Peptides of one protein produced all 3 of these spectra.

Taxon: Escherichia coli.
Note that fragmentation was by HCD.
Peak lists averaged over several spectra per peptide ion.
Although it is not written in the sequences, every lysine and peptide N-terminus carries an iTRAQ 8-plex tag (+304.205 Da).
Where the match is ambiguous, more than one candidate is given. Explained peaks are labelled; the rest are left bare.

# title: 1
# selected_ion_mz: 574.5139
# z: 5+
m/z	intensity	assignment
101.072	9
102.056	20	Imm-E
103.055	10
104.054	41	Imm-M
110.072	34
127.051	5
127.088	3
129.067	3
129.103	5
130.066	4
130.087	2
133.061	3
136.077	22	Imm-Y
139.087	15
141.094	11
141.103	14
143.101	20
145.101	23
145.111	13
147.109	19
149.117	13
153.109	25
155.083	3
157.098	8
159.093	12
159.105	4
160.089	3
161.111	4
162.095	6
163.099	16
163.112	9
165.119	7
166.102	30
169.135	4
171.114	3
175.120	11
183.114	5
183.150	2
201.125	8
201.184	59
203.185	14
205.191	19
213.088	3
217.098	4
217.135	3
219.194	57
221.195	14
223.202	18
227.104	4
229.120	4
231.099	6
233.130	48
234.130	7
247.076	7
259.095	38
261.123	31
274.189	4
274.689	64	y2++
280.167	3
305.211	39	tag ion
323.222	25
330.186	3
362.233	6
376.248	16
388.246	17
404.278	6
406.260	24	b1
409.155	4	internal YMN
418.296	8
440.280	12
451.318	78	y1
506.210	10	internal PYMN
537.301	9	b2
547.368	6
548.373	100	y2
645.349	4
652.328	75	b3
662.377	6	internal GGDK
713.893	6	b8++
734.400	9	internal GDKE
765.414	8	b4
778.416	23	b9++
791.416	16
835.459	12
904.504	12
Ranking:
  TMDIGGDKELPYMNFPK	0.99

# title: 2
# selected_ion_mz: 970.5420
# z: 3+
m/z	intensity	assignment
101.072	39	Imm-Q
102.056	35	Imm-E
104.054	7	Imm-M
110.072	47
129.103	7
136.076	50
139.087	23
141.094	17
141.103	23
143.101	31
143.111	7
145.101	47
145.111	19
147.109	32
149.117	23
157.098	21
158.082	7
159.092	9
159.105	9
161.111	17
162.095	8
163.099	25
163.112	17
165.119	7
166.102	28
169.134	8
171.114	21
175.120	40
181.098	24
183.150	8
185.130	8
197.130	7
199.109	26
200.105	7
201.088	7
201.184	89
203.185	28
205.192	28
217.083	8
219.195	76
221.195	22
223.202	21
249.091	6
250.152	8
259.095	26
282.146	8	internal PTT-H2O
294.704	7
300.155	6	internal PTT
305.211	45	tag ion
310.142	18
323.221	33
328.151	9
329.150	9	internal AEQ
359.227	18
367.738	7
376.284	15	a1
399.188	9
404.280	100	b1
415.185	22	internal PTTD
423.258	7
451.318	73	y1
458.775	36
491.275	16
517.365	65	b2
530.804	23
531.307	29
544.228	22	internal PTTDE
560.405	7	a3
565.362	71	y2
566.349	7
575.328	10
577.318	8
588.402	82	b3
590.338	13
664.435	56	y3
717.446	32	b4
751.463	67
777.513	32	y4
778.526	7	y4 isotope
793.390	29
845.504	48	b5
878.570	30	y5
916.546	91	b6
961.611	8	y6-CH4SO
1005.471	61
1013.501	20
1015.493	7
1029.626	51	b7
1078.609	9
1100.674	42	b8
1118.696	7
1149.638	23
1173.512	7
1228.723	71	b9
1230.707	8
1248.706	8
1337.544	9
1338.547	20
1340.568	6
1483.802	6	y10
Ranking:
  VLAEQALAQPTTDELM(+15.99)TLVNK	0.99

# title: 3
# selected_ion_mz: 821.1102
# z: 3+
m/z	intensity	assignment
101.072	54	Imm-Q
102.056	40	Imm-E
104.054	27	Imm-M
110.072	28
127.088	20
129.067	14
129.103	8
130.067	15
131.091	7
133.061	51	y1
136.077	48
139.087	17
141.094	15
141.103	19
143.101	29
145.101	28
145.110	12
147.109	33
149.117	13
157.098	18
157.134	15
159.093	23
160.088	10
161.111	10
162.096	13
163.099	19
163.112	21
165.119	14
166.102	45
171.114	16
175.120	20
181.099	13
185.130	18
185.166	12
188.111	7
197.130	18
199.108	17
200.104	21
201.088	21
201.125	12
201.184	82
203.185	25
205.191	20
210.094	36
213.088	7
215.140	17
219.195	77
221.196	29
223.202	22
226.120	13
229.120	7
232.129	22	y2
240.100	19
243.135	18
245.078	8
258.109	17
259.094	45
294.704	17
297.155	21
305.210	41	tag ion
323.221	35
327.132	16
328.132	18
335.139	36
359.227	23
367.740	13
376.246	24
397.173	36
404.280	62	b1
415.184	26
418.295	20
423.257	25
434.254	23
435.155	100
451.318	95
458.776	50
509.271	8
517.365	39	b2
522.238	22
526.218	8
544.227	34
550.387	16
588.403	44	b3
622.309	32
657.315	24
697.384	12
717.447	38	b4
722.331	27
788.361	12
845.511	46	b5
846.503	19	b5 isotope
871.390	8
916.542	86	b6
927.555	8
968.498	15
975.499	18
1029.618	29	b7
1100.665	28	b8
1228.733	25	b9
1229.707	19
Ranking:
  VLAEQALAQPTTDELMTLVN	0.99

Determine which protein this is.
Phosphoenolpyruvate-protein phosphotransferase (ptsI, P08839).

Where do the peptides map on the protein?
TMDIGGDKELPYMNFPK (333-349), VLAEQALAQPTTDELMTLVN (547-566), VLAEQALAQPTTDELMTLVNK (547-567).

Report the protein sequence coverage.
7% of the sequence (38 out of 575 residues).